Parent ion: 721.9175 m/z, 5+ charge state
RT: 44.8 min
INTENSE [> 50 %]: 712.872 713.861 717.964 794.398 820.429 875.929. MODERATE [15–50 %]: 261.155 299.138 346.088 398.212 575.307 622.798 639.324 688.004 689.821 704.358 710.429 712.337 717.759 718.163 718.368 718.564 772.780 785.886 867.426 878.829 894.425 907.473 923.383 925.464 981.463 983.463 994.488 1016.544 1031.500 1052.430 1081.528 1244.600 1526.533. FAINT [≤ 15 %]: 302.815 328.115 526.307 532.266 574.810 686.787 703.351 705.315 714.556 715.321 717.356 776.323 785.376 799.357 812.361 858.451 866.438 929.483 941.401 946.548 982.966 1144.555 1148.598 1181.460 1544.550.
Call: ESASQHTAEEEDDDPDVYYFESDHVALKHNK
Posterior probability: 0.99
Formula: C154H221N41O60; Precursor mass error: +0.2 ppm; Intensity explained: 51%; Cleavages seen: 15 of 30; From protein: ZZ-type zinc finger-containing protein 3 (Zzz3, Q6KAQ7); Location: 478-508; Species: Mus musculus; Observed mass: 3604.551 Da
Interpreted peaks:
875.929: y14 2+
794.398: y13 2+
712.872: y12 2+
923.383: b9-H2O
1031.500: y17 2+
688.004: y17 3+
925.464: y15 2+
1052.430: b10-H2O
398.212: y3
772.780: b14 2+
639.324: y11 2+
704.358: y12-NH3 2+
878.829: b16 2+
785.886: y13-NH3 2+
710.429: y6
346.088: internal-DDD
983.463: y16 2+ 13C
261.155: y2
575.307: y10 2+ 13C
867.426: y14-NH3 2+
1526.533: b14-H2O
1544.550: b14
941.401: b9
812.361: b8
574.810: y10 2+
946.548: y8
1148.598: y10
1181.460: b11-H2O
982.966: y16 2+
328.115: internal-DDP
526.307: y4

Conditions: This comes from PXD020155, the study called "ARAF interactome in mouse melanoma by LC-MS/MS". Source species: Mus musculus. The sample: strain: NRAS-mutated mouse melanoma cells; material: cultured melanoma cells; medium: HAM F-12 with 10% fetal bovine serum; extract: anti-ARAF immunoprecipitation, on-bead tryptic digest. Digestion protease: trypsin. Instrument: Q Exactive HF-X, HCD.